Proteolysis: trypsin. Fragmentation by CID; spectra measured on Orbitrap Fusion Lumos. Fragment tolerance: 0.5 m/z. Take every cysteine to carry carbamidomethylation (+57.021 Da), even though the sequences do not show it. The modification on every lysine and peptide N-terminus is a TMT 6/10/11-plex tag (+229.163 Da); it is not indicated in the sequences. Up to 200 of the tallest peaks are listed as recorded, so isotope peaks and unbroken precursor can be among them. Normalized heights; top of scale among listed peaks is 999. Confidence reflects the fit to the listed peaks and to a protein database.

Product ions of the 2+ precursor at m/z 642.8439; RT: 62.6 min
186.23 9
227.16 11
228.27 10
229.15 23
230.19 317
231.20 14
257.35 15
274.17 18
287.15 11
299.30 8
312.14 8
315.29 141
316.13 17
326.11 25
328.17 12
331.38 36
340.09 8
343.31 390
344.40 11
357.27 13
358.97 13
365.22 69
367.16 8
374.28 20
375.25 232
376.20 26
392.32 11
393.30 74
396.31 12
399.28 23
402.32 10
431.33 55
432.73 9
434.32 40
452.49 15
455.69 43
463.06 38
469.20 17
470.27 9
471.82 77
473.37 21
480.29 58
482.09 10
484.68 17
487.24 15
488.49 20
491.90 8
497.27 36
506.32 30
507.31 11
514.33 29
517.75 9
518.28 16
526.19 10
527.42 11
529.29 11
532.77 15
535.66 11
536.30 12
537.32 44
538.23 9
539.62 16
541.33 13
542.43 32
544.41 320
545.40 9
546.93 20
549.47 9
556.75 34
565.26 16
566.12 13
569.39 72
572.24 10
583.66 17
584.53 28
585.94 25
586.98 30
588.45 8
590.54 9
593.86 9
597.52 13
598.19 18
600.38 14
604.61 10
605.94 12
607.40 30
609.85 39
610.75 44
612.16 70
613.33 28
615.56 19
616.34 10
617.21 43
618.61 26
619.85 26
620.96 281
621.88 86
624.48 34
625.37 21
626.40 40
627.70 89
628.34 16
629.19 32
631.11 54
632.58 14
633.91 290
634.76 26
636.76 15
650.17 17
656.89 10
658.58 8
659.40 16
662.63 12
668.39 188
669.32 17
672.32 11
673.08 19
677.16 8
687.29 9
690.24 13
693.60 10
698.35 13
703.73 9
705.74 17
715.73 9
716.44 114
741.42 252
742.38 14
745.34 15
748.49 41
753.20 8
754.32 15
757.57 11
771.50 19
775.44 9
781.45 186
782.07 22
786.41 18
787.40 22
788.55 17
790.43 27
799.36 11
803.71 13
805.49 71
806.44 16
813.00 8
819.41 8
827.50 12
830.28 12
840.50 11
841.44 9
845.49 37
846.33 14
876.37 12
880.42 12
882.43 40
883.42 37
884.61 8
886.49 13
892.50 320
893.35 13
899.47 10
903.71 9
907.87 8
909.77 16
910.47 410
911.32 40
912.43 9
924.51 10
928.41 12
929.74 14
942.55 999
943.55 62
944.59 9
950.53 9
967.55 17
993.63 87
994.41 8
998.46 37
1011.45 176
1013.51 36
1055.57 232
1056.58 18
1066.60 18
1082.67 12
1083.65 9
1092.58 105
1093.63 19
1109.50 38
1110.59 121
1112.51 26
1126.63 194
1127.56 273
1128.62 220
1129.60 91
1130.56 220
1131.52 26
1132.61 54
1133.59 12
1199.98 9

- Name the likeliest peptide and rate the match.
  {"YSGMLETVR": "99%"}

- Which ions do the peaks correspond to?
  910.47	b6
892.50	y8
633.91	prec-18(2+)
375.25	y3
668.39	b4
781.45	b5
1011.45	b7
1110.59	b8
1092.58	b8-18
993.63	b7-18
393.30	b1
805.49	y7
365.22	a1
480.29	b2
537.32	b3
748.49	y6
911.32	b6 isotope
376.20	y3 isotope
787.40	y7-18
1093.63	b8-18 isotope
669.32	b4 isotope
806.44	y7 isotope
893.35	y8 isotope
538.23	b3 isotope

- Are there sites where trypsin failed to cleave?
  None present.